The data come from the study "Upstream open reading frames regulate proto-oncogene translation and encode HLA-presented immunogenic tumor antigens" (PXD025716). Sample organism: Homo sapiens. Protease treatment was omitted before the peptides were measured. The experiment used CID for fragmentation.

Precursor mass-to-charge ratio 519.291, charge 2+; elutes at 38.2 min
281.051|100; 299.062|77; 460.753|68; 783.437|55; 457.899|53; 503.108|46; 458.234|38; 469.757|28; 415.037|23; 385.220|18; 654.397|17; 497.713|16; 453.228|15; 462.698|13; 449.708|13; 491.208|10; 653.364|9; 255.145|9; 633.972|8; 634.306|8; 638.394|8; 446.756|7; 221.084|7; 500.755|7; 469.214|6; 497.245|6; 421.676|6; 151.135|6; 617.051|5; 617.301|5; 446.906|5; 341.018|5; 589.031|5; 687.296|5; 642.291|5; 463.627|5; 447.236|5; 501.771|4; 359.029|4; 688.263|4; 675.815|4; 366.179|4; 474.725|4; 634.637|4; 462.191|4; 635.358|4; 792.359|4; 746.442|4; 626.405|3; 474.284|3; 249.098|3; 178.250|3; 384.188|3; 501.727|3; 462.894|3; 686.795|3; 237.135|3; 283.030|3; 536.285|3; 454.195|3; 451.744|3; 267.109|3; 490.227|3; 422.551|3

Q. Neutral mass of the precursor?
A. That works out to 1036.567 Da: (m/z − 1.00728) × 2.

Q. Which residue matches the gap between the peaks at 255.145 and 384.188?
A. It works out to 129.043, which fits glutamate (E) (residue mass 129.043).

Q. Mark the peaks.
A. y2 255.145 | y3 384.188 | y6 653.364 | b3 385.220 | b6 654.397 | b7 783.437 | b8++ 460.753 | y2-H2O 237.135 | y3-H2O 366.179 | y6-H2O 635.358 | b8-H2O++ 451.744

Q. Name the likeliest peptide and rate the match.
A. RLDIGVEHV
Confidence in the match: 99%

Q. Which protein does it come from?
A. Ankyrin repeat and BTB/POZ domain-containing protein 1 (ABTB1, Q969K4), residues 177 to 185.

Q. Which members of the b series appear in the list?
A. b3, b6, b7 and b8.